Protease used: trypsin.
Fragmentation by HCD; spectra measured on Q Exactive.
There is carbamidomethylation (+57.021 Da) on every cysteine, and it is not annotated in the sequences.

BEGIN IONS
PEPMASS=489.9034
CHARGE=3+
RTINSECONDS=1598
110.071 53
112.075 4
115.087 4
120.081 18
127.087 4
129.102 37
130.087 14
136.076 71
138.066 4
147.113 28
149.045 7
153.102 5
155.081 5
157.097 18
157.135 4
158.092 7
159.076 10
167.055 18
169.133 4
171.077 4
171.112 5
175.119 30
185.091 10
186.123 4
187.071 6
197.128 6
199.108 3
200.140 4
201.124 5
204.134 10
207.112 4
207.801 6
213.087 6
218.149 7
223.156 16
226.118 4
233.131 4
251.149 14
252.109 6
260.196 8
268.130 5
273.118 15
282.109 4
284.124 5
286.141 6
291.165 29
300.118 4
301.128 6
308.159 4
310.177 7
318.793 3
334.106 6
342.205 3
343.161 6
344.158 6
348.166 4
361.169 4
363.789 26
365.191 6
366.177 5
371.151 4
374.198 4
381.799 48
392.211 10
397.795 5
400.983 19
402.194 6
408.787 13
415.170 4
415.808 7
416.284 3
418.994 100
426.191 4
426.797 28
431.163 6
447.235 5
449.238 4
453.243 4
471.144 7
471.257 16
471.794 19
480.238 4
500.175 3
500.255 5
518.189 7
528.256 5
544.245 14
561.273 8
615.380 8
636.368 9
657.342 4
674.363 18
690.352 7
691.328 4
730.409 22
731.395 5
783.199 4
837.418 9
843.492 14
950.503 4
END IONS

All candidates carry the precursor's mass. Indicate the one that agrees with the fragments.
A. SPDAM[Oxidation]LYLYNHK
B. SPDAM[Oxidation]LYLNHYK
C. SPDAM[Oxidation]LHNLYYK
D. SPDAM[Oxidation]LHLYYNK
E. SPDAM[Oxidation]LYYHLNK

B - SPDAM[Oxidation]LYLNHYK. Tally of matched b and y ions: 9 for A, 11 for B, 8 for C, 7 for D and 8 for E.

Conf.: 0.99
Matched peaks: y1 (147.113); y2 (310.177); y3 (447.235); y4 (561.273); y5 (674.363); y6 (837.418); y7 (950.503); b2 (185.091); b3 (300.118); b4 (371.151); b5 (518.189); y1-H2O (129.102); y1-NH3 (130.087); y4-NH3 (544.245); y5-NH3 (657.342); b3-H2O (282.109); b5-H2O (500.175); a2 (157.097); a4 (343.161); int. PDA (284.124); int. DAM[Oxidation] (334.106); int. LNH (365.191); int. NHY (415.170); int. YLNH (528.256); immonium H (110.071); immonium Y (136.076)